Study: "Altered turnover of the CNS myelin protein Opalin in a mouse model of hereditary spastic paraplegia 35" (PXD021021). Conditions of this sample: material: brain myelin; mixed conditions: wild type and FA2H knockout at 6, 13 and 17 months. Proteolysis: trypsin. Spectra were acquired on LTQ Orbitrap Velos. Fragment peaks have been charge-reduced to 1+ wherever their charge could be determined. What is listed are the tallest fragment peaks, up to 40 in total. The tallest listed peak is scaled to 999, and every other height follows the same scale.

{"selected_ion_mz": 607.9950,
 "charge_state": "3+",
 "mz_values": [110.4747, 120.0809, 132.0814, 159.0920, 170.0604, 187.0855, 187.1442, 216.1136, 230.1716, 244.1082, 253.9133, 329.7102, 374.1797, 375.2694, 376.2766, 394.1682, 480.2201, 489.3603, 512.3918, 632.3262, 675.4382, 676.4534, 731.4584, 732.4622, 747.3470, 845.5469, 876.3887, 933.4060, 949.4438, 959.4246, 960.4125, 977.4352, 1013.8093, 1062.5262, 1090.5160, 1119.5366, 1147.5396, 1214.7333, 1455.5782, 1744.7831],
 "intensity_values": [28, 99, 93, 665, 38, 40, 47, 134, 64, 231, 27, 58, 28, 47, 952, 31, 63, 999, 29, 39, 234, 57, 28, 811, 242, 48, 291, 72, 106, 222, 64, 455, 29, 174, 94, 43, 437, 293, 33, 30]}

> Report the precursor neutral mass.
1820.963 Da, which is the difference m/z − 1.00728 multiplied by 3.

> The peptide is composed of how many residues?
It has 13 residues.

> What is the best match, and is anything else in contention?
FNRDVDETIGWIK[TMT6plex]
Estimated confidence: 99%

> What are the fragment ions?
- y2, 489.3603
- y1, 376.2766
- y4, 732.4622
- imm. W, 159.0920
- b8, 977.4352
- b10, 1147.5396
- b7, 876.3887
- b6, 747.3470
- y3, 675.4382
- b2-H2O, 244.1082
- b8-H2O, 959.4246
- a9, 1062.5262
- a8, 949.4438
- imm. F, 120.0809
- b9, 1090.5160
- b8-NH3, 960.4125
- tag ion, 230.1716
- b8-H2O^2, 480.2201
- y3-NH3^2, 329.7102
- y5, 845.5469
- b6^2, 374.1797

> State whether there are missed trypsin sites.
The chain stayed uncut after R3, which makes 1.

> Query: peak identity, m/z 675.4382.
m/z 675.4382 represents y3, namely the last 3 residues (WIK), charge 1+.

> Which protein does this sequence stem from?
Spectrin alpha chain, non-erythrocytic 1 (Sptan1, P16546), residues 260 to 272.

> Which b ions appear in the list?
b6, b7, b8, b9 and b10.